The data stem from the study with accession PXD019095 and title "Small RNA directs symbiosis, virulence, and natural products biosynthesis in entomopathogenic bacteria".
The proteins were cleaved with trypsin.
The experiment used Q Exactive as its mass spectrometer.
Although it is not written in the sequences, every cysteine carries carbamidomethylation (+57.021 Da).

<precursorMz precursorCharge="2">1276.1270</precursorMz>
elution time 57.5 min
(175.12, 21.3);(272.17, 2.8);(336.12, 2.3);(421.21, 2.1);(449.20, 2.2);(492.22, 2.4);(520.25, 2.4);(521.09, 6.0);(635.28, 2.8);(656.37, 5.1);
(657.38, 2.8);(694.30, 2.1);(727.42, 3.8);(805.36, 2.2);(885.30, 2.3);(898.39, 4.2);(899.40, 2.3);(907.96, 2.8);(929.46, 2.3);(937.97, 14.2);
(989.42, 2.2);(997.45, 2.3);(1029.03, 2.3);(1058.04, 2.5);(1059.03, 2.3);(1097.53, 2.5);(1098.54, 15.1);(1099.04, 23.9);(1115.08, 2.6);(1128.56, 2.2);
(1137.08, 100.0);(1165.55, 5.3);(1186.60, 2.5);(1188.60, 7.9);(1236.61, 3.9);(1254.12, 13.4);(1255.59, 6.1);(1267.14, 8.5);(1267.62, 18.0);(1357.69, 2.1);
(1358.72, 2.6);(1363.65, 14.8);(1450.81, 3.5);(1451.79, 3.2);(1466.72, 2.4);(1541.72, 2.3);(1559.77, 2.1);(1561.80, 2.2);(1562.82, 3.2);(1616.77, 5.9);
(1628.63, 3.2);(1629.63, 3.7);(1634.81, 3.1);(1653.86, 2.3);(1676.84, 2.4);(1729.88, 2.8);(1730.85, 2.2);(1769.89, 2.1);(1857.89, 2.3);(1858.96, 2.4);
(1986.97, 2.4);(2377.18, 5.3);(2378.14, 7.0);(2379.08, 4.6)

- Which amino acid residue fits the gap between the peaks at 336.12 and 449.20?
  Gap of 113.08 observed, consistent with residue mass 113.08 for leucine or isoleucine (L/I).

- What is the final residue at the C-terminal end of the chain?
  R (arginine).

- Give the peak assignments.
  y1 at 175.12; y4 at 492.22; y6 at 694.30; y8 at 898.39; y9 at 997.45; y11 at 1165.55; y13 at 1363.65; y18++ at 937.97; y22++ at 1137.08; b3 at 336.12; b4 at 449.20; b7 at 805.36; b11 at 1188.60; b16 at 1653.86; b21++ at 1059.03; y16-NH3 at 1616.77; y17-NH3 at 1729.88; y19-NH3 at 1986.97; y22-NH3++ at 1128.56; b14-NH3 at 1466.72; a4 at 421.21; p-NH3++ at 1267.62; y8 isotope at 899.40; y17-NH3 isotope at 1730.85

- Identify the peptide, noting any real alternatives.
  #1 YDGLVEQLGGRPTPAVGFAMGMER (confident, 99%)

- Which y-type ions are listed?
  y1, y4, y6, y8, y9, y11, y13, y18 and y22.

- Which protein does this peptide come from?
  Histidine--tRNA ligase (hisS, Q7N705), residues 288 to 311.

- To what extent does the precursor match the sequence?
  The calculated value is m/z 1276.1252, and the resulting error is +1.4 ppm.

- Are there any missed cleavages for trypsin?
  No.